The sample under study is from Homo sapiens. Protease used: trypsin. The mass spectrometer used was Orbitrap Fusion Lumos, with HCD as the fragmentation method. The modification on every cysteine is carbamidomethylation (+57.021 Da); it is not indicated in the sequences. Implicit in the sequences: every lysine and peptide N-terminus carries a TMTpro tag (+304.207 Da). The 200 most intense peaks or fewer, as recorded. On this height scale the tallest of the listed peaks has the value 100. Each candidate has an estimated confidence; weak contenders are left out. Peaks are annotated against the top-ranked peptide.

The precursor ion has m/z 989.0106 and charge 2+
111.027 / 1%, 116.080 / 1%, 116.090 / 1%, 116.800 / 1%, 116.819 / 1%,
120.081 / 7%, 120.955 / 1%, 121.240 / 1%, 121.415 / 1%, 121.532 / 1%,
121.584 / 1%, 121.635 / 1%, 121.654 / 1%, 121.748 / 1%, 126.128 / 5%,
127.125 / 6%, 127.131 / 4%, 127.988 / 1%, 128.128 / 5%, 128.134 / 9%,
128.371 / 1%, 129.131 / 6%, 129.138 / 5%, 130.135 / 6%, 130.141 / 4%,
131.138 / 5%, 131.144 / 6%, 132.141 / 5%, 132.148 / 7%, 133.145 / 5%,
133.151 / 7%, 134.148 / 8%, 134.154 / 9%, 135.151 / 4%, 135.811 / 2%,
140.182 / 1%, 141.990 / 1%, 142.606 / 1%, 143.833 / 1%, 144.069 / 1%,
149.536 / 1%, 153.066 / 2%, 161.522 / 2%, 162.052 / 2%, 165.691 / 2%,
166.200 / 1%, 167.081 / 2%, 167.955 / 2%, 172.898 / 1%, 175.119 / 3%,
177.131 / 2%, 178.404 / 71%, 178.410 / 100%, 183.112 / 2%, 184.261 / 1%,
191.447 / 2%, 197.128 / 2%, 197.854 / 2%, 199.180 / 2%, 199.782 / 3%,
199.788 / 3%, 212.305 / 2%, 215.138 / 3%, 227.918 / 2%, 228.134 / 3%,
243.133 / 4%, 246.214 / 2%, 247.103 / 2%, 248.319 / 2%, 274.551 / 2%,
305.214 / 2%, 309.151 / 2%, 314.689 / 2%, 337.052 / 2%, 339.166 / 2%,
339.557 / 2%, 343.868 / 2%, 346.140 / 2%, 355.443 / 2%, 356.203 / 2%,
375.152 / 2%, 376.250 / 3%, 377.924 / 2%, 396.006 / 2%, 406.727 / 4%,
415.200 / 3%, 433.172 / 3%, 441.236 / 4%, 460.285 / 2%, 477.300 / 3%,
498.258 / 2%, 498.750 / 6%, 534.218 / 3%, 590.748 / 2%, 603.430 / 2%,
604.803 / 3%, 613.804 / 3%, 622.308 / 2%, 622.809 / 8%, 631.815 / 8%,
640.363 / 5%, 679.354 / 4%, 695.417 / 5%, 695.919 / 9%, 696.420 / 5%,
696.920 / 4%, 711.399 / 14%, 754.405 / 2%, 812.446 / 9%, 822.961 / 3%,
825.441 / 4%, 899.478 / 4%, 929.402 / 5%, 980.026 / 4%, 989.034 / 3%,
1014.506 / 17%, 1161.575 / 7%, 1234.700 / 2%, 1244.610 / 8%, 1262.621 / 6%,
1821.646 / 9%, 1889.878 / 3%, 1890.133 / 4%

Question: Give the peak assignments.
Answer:
1014.506 → b7
711.399 → b4
812.446 → b5
128.134 → reporter
134.154 → reporter
134.148 → reporter
1244.610 → b9-H2O
120.081 → immonium F
133.151 → reporter
1161.575 → b8
132.148 → reporter
130.135 → reporter
127.125 → reporter
131.144 → reporter
129.131 → reporter
1262.621 → b9
129.138 → reporter
128.128 → reporter
131.138 → reporter
640.363 → b3
132.141 → reporter
126.128 → reporter
133.145 → reporter
130.141 → reporter
127.131 → reporter
135.151 → reporter
899.478 → b6
477.300 → b2
376.250 → b1
305.214 → cleaved tag
247.103 → y2

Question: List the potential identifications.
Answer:
- ATYATSDFTLLELNN 99%

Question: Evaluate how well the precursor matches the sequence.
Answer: Theory gives m/z 989.0104; the error is then +0.2 ppm.

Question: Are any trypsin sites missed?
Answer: The peptide contains none.